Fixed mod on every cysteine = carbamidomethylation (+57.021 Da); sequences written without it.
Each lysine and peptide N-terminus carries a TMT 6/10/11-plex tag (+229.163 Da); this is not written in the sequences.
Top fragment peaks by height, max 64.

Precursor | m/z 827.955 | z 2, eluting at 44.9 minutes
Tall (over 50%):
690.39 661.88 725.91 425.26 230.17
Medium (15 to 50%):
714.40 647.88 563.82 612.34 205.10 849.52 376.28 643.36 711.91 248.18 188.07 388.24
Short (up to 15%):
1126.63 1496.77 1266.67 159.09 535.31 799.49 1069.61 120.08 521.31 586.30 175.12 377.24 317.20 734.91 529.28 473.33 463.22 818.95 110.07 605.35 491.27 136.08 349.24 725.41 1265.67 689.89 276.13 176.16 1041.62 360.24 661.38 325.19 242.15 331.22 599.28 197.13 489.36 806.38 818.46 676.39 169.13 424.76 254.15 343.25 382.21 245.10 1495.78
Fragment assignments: b9++ (690.39) | b8++ (661.88) | b10++ (725.91) | whole tag (230.17) | b6++ (563.82) | b7++ (612.34) | y1 (205.10) | b3 (849.52) | b6 (1126.63) | W immonium (159.09) | b5++ (535.31) | b5 (1069.61) | F immonium (120.08) | y6 (586.30) | b1 (377.24) | y5 (529.28) | precursor-H2O++ (818.95) | Y immonium (136.08) | a1 (349.24) | y2 (276.13) | PVGA internal (325.19) | PV internal (197.13) | y8 (806.38) | PV-CO internal (169.13) | GPV internal (254.15)
ID: FKDGYGPVGAW (prob. 99%)
Modifications: only the fixed ones | Molecular formula: C74[13C]8H117N15[15N]2O19 | Matched intensity: 54% | Bonds covered: 8 of 10 | From protein: Adenylyl-sulfate reductase subunit alpha (DQK91_00230, A0A6P1ZPA3) | Location: 283-293 | Observed mass: 1653.895 Da | Specificity: one end was not made by the enzyme | Order not fixed by the main ion series: K2-D3, G4-Y5

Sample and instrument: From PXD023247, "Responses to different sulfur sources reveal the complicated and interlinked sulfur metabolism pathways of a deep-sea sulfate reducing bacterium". This one is from Oceanidesulfovibrio marinus. A sulfate-reducing bacterium isolated from deep-sea cold seep sediment was grown in sulfate-reducing medium with different added sulfur sources (sulfate, thiosulfate, sulfite, sulfide) or incubated in situ at a cold seep versus the laboratory, and its proteome was compared by TMT-labelled quantitative proteomics. The runs are high-pH reverse-phase fractions of a pooled TMT-labelled peptide mixture. Recorded for this sample: run type: fraction series; strain: CS1; material: cells. The peptides result from digestion with trypsin. Spectra were recorded on Q Exactive Plus using HCD fragmentation.